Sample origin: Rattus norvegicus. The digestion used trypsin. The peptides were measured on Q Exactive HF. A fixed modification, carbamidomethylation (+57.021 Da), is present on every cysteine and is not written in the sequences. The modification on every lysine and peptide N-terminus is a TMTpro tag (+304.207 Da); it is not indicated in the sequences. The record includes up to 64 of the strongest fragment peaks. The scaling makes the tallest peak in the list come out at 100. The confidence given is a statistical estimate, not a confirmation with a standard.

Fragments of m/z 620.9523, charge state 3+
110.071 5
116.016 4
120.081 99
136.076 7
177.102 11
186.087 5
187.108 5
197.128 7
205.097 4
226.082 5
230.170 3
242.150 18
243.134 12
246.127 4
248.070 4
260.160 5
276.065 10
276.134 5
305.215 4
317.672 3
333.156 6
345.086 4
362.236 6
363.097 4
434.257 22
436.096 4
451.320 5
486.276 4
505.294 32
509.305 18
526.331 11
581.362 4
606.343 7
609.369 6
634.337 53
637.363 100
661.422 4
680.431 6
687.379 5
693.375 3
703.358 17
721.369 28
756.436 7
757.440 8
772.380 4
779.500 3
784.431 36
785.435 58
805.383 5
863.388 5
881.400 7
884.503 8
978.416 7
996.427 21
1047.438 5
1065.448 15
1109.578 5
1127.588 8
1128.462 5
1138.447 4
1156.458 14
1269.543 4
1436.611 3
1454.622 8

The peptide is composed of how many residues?
Its length is 13 residues.

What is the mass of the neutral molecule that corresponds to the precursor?
With 1.00728 as the proton mass, (m/z − 1.00728) × 3 = 1859.835 Da.

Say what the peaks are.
[(260.160, "y2 +QL"), (434.257, "b1 +E"), (505.294, "b2 +A"), (634.337, "b3 +E"), (721.369, "b4 +S"), (881.400, "b5 +C"), (996.427, "b6 +D"), (1156.458, "b7 +C"), (1269.543, "b8 +L"), (1454.622, "b10 +QG"), (242.150, "y2-H2O"), (243.134, "y2-NH3"), (703.358, "b4-H2O"), (863.388, "b5-H2O"), (978.416, "b6-H2O"), (1138.447, "b7-H2O"), (1436.611, "b10-H2O"), (606.343, "a3"), (693.375, "a4"), (1128.462, "a7"), (177.102, "internal-GF-CO"), (186.087, "internal-QG"), (205.097, "internal-GF"), (248.070, "internal-SC"), (276.065, "internal-CD"), (276.134, "internal-FQ"), (333.156, "internal-QGF"), (345.086, "internal-SCD-H2O"), (363.097, "internal-SCD"), (436.096, "internal-CDC"), (120.081, "Imm-F"), (305.215, "tag ion")]

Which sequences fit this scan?
#1 EAESCDCLQGFQL - 0.99

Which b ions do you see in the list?
b1, b2, b3, b4, b5, b6, b7, b8 and b10.

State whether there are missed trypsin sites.
No.

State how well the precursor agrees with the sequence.
The m/z should be 620.9524 in theory, so the error is -0.2 ppm.

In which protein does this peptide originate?
Tubulin beta-4B chain (Tubb4b, Q6P9T8), residues 123 to 135 (not unique: other genes encoding it, 3).